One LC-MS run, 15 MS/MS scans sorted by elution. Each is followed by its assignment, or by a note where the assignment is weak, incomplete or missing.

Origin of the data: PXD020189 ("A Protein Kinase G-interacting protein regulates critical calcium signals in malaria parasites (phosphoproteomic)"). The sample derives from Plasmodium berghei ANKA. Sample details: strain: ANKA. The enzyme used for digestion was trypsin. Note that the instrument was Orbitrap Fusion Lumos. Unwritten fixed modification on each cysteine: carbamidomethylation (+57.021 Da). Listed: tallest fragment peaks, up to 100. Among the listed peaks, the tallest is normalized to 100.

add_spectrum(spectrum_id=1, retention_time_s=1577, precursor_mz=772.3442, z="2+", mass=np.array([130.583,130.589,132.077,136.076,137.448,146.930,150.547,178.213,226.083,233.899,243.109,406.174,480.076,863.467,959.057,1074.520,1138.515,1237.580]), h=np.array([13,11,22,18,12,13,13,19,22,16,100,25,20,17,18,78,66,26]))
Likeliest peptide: NQYPSTSGTQGM(+15.99)TR
How sure: possible, 60%
Other candidates: n/a
Fragment matches:
b2: 243.11
y11-CH4SO: 1074.52
y11: 1138.52
y12-CH4SO: 1237.58
b3: 406.17
b2-NH3: 226.08
immonium Y: 136.08

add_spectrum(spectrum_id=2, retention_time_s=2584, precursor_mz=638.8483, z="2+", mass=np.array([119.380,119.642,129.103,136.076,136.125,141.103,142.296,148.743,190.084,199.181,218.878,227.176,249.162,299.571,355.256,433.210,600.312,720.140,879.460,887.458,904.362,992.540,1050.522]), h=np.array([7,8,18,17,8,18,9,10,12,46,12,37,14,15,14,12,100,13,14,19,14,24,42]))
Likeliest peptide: ILYSSIPNNQK
How sure: probable, 90%
Other candidates: n/a
Modifications: none
Monoisotopic mass: 1275.6823 Da
Fragment matches:
y5: 600.31
a2: 199.18
y9: 1050.52
b2: 227.18
y8: 887.46
y1-H2O: 129.10
immonium Y: 136.08

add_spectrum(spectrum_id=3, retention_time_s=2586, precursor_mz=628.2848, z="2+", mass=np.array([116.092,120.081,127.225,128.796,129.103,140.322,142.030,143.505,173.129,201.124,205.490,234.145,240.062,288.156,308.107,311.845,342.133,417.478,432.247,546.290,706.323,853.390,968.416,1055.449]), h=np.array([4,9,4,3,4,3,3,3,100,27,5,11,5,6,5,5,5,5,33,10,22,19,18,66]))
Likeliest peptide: SLSDFCNPTSK
How sure: confident, 99%
Other candidates: n/a
Modifications: only the fixed ones
Monoisotopic mass: 1254.5551 Da
Fragment matches:
a2: 173.13
y9: 1055.45
y4: 432.25
b2: 201.12
y6: 706.32
y7: 853.39
y8: 968.42
y2: 234.15
y5: 546.29
immonium F: 120.08
b3: 288.16
FC internal: 308.11
y1-H2O: 129.10

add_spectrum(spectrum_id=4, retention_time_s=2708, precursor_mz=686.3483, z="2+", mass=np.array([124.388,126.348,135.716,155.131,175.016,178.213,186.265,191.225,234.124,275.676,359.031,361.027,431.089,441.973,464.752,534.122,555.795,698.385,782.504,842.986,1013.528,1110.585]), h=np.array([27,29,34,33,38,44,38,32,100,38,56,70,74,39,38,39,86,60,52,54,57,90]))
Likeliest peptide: NFPDTVTEAHLK
How sure: probable, 90%
Other candidates: n/a
Modifications: none
Monoisotopic mass: 1370.6830 Da
Fragment matches:
a2: 234.12
y10: 1110.59
y10++: 555.80
y6: 698.39
y9: 1013.53

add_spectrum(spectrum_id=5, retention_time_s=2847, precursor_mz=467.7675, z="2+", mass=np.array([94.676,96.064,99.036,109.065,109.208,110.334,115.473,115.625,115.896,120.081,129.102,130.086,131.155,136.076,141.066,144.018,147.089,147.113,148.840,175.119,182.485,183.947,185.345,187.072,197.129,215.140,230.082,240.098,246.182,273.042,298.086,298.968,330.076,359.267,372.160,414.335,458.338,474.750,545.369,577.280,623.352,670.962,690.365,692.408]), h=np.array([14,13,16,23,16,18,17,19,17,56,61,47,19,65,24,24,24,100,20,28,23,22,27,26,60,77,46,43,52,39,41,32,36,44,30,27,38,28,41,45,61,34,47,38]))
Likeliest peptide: EIM(+15.99)SVLVK
How sure: confident, 99%
Other candidates: n/a
Modifications: oxidation on M3
Monoisotopic mass: 933.5205 Da
Fragment matches:
y1: 147.11
a2: 215.14
y1-H2O: 129.10
y2: 246.18
y1-NH3: 130.09
y3: 359.27
y5: 545.37
y4: 458.34
y6: 692.41
b3-H2O: 372.16

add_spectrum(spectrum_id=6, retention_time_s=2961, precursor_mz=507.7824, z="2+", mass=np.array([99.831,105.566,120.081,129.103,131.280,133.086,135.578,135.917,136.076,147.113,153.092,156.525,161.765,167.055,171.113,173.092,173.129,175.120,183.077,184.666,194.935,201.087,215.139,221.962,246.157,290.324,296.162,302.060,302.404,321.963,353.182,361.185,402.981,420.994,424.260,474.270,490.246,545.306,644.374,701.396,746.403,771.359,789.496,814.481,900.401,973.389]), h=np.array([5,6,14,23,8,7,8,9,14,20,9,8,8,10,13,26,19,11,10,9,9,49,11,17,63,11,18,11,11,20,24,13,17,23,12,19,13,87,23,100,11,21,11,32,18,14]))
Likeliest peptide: EALGVALDAR
How sure: confident, 99%
Other candidates: n/a
Modifications: none
Monoisotopic mass: 1013.5506 Da
Fragment matches:
y7: 701.40
y5: 545.31
y2: 246.16
b2: 201.09
y8: 814.48
a2: 173.09
b4-H2O: 353.18
y6: 644.37
y4: 474.27
b3-H2O: 296.16
LG internal: 171.11
y3: 361.19
y1: 175.12
b2-H2O: 183.08

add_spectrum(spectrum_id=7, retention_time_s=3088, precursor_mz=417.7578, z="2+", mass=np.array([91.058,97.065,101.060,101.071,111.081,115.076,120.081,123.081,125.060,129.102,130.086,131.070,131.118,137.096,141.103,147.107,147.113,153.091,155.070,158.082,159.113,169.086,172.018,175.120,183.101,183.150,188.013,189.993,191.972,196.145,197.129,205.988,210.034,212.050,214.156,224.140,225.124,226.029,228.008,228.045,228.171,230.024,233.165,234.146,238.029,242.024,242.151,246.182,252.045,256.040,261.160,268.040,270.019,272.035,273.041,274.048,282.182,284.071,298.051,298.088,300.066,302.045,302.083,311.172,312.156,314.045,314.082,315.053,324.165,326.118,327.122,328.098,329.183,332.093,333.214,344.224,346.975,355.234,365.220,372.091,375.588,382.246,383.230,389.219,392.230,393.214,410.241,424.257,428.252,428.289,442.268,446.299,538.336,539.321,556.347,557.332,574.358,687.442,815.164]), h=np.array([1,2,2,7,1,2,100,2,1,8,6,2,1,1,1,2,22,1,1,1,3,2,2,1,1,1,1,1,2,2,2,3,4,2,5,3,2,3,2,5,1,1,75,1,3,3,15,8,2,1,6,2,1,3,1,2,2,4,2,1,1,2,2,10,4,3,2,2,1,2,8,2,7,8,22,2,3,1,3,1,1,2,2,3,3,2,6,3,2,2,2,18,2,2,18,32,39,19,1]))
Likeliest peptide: FIQLSVK
How sure: confident, 99%
Other candidates: n/a
Modifications: none
Monoisotopic mass: 833.5011 Da
Fragment matches:
immonium F: 120.08
a2: 233.17
y5: 574.36
y5-NH3: 557.33
y3: 333.21
y1: 147.11
y6: 687.44
y5-H2O: 556.35
y4: 446.30
IQ internal: 242.15
QLS-H2O internal: 311.17
y1-H2O: 129.10
y2: 246.18
immonium Q: 101.07
QLS internal: 329.18
y1-NH3: 130.09
b2: 261.16
IQ-CO internal: 214.16
b3: 389.22
y4-H2O: 428.29
QLSV internal: 428.25
y6++: 344.22
IQLS internal: 442.27
y2-H2O: 228.17
IQL internal: 355.23

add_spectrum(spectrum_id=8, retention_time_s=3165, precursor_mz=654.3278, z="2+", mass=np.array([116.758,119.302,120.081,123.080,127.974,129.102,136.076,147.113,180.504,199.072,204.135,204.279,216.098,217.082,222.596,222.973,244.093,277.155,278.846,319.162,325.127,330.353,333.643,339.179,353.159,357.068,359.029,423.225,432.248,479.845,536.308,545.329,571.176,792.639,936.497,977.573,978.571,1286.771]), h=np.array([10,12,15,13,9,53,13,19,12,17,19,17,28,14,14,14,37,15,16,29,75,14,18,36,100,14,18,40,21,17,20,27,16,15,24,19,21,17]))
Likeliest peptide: NEQDYILIDGK
How sure: confident, 99%
Other candidates: n/a
Modifications: none
Monoisotopic mass: 1306.6405 Da
Fragment matches:
y1-H2O: 129.10
b2: 244.09
y3: 319.16
a2: 216.10
y5: 545.33
y8: 936.50
y4: 432.25
y1: 147.11
y2: 204.14
immonium Y: 136.08

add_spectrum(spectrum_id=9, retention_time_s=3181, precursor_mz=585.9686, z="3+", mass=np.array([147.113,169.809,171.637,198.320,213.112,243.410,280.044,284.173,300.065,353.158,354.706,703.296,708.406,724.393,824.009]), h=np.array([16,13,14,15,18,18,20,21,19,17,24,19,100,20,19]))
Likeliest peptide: ISVYNDGEGIPVDIHK
How sure: possible, 60%
Other candidates: n/a
Fragment matches:
y6: 708.41
y6++: 354.71
y2: 284.17
y1: 147.11

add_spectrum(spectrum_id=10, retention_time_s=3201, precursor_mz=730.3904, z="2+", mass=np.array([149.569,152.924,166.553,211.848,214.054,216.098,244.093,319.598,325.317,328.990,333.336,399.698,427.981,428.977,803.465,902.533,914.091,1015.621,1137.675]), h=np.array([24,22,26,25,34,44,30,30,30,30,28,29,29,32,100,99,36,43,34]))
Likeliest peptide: NENSLVSQGLTGIK
How sure: probable, 90%
Other candidates: n/a
Modifications: none
Monoisotopic mass: 1458.7678 Da
Fragment matches:
y8: 803.47
y9: 902.53
a2: 216.10
y10: 1015.62
b2: 244.09

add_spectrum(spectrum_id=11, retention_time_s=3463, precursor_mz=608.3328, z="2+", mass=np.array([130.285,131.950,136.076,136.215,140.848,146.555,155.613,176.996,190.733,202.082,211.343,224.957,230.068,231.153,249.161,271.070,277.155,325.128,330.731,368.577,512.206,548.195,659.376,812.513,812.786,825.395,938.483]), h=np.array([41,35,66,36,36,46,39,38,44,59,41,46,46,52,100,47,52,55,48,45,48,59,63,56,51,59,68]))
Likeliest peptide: NSELLQGVLDK
How sure: possible, 60%
Other candidates: n/a
Fragment matches:
y6: 659.38
b2: 202.08

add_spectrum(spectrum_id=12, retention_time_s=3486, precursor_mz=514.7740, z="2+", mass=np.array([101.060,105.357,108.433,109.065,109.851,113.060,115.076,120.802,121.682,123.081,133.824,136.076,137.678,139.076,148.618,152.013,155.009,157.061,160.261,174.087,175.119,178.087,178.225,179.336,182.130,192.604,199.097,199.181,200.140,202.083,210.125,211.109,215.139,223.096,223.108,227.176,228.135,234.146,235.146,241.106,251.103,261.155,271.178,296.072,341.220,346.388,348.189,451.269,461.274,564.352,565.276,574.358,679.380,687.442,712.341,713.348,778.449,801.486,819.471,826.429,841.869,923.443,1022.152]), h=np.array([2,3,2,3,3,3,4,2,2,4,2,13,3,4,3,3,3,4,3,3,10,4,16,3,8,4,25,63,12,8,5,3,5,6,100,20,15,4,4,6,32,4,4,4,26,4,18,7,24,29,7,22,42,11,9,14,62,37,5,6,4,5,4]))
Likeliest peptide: SYVDLYLR
How sure: confident, 99%
Other candidates: n/a
Modifications: none
Monoisotopic mass: 1027.5338 Da
Fragment matches:
a2: 223.11
y6: 778.45
y5: 679.38
b2: 251.10
y4: 564.35
immonium Y: 136.08
y1: 175.12
y3: 451.27
y2-NH3: 271.18
Looks chimeric with: LINIIINSK, charge 2, m/z 514.33; its peaks: b2 227.18, y2 234.15, b3 341.22, y3 348.19, y4 461.27, y5 574.36, y6 687.44, y7 801.49

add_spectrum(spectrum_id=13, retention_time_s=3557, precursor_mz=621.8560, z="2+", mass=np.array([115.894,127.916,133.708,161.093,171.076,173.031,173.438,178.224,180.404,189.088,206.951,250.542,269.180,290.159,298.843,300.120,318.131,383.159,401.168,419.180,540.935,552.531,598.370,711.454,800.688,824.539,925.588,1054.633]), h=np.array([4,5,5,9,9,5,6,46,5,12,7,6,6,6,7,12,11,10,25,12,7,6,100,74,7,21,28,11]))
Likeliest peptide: TSETIIPLNVR
How sure: confident, 99%
Other candidates: n/a
Modifications: none
Monoisotopic mass: 1241.6980 Da
Fragment matches:
y5: 598.37
y6: 711.45
y8: 925.59
b4-H2O: 401.17
y7: 824.54
b3-H2O: 300.12
b4: 419.18
b2: 189.09
b3: 318.13
y9: 1054.63
b2-H2O: 171.08
a2: 161.09

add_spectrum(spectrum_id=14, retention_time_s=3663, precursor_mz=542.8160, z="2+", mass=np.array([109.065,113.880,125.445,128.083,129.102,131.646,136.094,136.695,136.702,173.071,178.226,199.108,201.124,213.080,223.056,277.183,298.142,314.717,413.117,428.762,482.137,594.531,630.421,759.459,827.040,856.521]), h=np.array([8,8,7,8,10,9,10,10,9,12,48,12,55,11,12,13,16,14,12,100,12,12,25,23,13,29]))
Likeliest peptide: DIPEAIVSIK
How sure: probable, 90%
Other candidates: n/a
Modifications: none
Monoisotopic mass: 1083.6176 Da
Fragment matches:
y8++: 428.76
a2: 201.12
y8: 856.52
y6: 630.42
y7: 759.46
PEA internal: 298.14
y1-H2O: 129.10

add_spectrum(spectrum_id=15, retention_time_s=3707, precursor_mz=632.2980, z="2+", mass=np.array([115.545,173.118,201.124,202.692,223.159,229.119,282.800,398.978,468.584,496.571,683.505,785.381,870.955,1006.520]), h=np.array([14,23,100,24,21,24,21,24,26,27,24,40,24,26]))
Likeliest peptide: DLSYYDFVNK
How sure: possible, 60%
Other candidates: n/a
Fragment matches:
a2: 201.12
y6: 785.38
b2: 229.12